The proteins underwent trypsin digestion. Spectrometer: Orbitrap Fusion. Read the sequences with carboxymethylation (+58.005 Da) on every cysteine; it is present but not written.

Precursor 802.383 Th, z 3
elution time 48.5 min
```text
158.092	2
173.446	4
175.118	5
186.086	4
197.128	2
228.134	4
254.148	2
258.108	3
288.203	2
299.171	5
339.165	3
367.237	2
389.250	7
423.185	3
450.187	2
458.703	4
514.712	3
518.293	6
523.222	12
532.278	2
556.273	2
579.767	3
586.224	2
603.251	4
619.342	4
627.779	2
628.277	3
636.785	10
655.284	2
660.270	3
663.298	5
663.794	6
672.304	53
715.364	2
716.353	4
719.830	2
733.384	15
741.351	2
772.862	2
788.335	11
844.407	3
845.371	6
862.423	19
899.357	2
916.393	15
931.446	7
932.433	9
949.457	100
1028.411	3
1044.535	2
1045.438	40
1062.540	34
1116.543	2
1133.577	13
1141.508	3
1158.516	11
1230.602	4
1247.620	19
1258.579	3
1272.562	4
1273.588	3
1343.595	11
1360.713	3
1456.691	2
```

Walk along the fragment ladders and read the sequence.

A neutral mass of 2404.127 Da follows from the precursor at m/z 802.383 with charge 3+.

y-ion ladder, read starting at the C-terminus, from H2O plus a proton (19.018):
y1 175.118: +156.100 = R
y2 288.203: +113.085 = L/I
y3 389.250: +101.047 = T
y4 518.293: +129.043 = E
y5 619.342: +101.049 = T
y6 733.384: +114.042 = N
y7 862.423: +129.039 = E
y8 949.457: +87.034 = S
y9 1062.540: +113.083 = L/I
y10 1133.577: +71.037 = A
y11 1247.620: +114.043 = N
y12 1360.713: +113.093 = L/I
Intact peptide (MH+) less the final y ion: 1044.42 = residues not identified by this step

b series, N-terminal end first, starting from the mass of a proton (1.007):
b(n) 603.251: +602.244 = residues not identified by this step
b(n) 660.270: +57.019 = G
b(n) 788.335: +128.065 = Q
b(n) 916.393: +128.058 = a gap, perhaps Q, or A + G
b(n) 1045.438: +129.045 = E
b(n) 1158.516: +113.078 = L/I
b(n) 1272.562: +114.046 = N
b(n) 1343.595: +71.033 = A
b(n) 1456.691: +113.096 = L/I

Partial sequence: [602.244]GQ[128.058]ELNALSENTETLR. L stands for leucine or isoleucine, which have the same mass.

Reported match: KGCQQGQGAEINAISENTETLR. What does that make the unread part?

KGC(+58.01)QQ weighs 602.248, for the gap of 602.244.
GA weighs 128.059, for the gap of 128.058.
Whole peptide: calculated 2404.129 Da, measured 2404.127.

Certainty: near certain
Marked peaks: 158.09 y1-NH3, 175.12 y1, 186.09 int(QG), 228.13 int(IN), 258.11 int(GAE), 288.20 y2, 299.17 int(INA), 389.25 y3, 423.19 b8^2, 450.19 b9-NH3^2, 458.70 b9^2, 514.71 b10-NH3^2, 518.29 y4, 523.22 b10^2, 579.77 b11^2, 586.22 b5-NH3, 603.25 b5, 619.34 y5, 627.78 b12-H2O^2, 628.28 b12-NH3^2, 636.79 b12^2, 660.27 b6, 663.30 b13-H2O^2, 663.79 b13-NH3^2, 672.30 b13^2, 715.36 y6-H2O, 716.35 y6-NH3, 733.38 y6, 788.34 b7, 844.41 y7-H2O, 862.42 y7, 899.36 b9-NH3, 916.39 b9, 931.45 y8-H2O, 932.43 y8-NH3, 949.46 y8, 1028.41 b10-NH3, 1044.54 y9-H2O, 1045.44 b10, 1062.54 y9, 1116.54 y10-NH3, 1133.58 y10, 1158.52 b11, 1230.60 y11-NH3, 1247.62 y11, 1272.56 b12, 1343.60 b13, 1360.71 y12, 1456.69 b14